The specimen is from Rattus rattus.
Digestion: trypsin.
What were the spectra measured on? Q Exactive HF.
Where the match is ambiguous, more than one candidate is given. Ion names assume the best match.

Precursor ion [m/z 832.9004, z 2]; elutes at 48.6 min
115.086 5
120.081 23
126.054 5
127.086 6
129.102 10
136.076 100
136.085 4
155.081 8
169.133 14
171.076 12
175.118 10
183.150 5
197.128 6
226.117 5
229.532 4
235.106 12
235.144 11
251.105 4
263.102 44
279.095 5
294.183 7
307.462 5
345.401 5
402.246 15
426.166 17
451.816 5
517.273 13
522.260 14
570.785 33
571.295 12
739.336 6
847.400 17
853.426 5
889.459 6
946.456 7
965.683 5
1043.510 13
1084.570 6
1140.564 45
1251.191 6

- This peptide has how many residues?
  A total of 14 residues.

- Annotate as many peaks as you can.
  120.081 imm. F
136.076 imm. Y
169.133 internal-VP-CO
175.118 y1
197.128 internal-VP
235.106 a2
251.105 internal-DY-CO
263.102 b2
279.095 internal-DY
294.183 internal-VPP
402.246 y3
426.166 b3
517.273 y4
522.260 y9(2+)
570.785 y10(2+)
946.456 y8
1043.510 y9
1140.564 y10

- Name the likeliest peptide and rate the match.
  FDYVPPVNTDDLNR
Estimated probability: 0.99

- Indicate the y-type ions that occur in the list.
  y1, y3, y4, y8, y9 and y10.

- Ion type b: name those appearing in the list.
  b2 and b3.